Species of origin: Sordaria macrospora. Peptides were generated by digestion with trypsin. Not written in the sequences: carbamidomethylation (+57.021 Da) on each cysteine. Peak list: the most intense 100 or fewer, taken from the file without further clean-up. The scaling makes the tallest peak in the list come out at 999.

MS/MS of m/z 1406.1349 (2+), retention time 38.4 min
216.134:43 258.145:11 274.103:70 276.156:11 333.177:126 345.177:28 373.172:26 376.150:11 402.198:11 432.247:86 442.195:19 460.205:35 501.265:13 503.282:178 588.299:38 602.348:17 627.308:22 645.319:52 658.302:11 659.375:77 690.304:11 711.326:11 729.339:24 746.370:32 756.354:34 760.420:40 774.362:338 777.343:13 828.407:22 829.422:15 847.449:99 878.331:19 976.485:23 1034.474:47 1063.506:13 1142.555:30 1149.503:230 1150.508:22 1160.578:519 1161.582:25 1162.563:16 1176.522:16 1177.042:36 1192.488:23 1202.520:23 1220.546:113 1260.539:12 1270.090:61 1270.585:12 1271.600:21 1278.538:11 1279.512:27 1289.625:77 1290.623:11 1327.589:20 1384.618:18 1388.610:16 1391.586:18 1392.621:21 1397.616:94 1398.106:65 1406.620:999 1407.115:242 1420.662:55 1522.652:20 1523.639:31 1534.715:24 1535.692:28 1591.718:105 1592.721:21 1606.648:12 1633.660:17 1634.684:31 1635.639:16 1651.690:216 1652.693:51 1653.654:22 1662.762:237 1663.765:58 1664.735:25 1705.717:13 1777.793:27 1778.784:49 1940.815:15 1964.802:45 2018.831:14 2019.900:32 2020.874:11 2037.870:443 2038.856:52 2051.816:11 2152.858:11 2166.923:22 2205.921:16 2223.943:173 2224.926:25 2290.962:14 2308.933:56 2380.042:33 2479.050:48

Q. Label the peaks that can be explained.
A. y12 (1160.578); y20 (2037.870); b8 (774.362); y17 (1662.762); b11 (1149.503); b16 (1651.690); y5 (503.282); y22 (2223.943); y3 (333.177); b12 (1220.546); y16 (1591.718); y9 (847.449); p-17^2 (1397.616); y4 (432.247); y13 (1289.625); y7 (659.375); b3 (274.103); p-17^2 M+1 (1398.106); y17 M+1 (1663.765); y14 (1420.662); b7 (645.319); b16 M+1 (1652.693); y18 M+1 (1778.784); b25 (2479.050); b10 (1034.474); b19 (1964.802); internal-SK (216.134); y8 (760.420); b6 (588.299); b5 (460.205); b8-18 (756.354); b24 (2380.042); a8 (746.370); y20-18 (2019.900); b16-17 (1634.684); y12-18 (1142.555); a4 (345.177); y18 (1777.793); b4 (373.172); y12 M+1 (1161.582); y15 (1534.715); b12-18 (1202.520); y10 (976.485); y21 (2166.923); b7-18 (627.308); b11 M+1 (1150.508); y16 M+1 (1592.721); y13-18 (1271.600); b15 (1522.652); b5-18 (442.195); b14 (1391.586); y6 (602.348); b16-18 (1633.660); y22-18 (2205.921); y23^2 (1176.522); y19 (1940.815); b23-18 (2290.962); y11 (1063.506); b13-17 (1260.539); b20 (2051.816); internal-SKGE (402.198); y13 M+1 (1290.623); y20-17 (2020.874); internal-PYD (376.150); y2-18 (258.145); b21 (2152.858); y2 (276.156)

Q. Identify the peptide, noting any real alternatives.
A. TGDVSKGEPYDAGNMEPSESTGVAVGEK (0.99)

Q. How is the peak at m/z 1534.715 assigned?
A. The peak at m/z 1534.715 is assigned to y15, which represents the last 15 residues (NMEPSESTGVAVGEK), charge 1+.

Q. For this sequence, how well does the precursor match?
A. From the calculated m/z, 1406.1349, an error of 0.0 ppm follows.

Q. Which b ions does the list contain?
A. b3, b4, b5, b6, b7, b8, b10, b11, b12, b14, b15, b16, b19, b20, b21, b24 and b25.